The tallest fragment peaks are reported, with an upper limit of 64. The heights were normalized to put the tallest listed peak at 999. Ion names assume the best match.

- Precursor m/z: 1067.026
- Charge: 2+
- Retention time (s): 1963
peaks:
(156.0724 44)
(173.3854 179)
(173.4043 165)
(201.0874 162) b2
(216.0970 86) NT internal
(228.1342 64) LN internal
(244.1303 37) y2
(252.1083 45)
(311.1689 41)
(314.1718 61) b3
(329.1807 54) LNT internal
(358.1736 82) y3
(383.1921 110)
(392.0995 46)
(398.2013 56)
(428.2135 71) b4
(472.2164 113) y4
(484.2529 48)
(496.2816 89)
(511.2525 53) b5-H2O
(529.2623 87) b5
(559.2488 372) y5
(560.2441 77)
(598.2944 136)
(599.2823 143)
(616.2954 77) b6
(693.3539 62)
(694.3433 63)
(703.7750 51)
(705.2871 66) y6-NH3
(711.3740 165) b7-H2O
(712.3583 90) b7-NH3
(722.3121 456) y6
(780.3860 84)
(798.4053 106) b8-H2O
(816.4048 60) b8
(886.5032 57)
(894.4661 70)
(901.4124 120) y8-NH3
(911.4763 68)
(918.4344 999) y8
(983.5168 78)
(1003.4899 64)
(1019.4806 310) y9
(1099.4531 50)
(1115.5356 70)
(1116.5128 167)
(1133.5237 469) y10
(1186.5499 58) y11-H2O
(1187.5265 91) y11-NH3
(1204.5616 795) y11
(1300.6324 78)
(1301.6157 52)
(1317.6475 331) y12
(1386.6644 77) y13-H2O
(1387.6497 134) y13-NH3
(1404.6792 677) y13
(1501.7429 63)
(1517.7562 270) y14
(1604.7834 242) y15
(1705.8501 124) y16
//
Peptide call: AELNTSLSLANTPVYSNNN(-17.03)K (confidence 0.45); AELNTSLSLANTPVYSNN(-17.03)NK (confidence 0.20); AELNTSLSLANTPVYSN(-17.03)NNK (confidence 0.05)
Precursor neutral mass: 2132.037 Da

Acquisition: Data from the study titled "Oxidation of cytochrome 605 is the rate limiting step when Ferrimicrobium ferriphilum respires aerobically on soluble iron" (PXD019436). Sample: Ferrimicrobium acidiphilum DSM 19497. The sample: run type: fraction series; strain: DSM 19497; material: cells; fraction: basic reverse phase fraction 10. Digested with trypsin. Spectra were acquired by HCD fragmentation; the instrument was Orbitrap Fusion.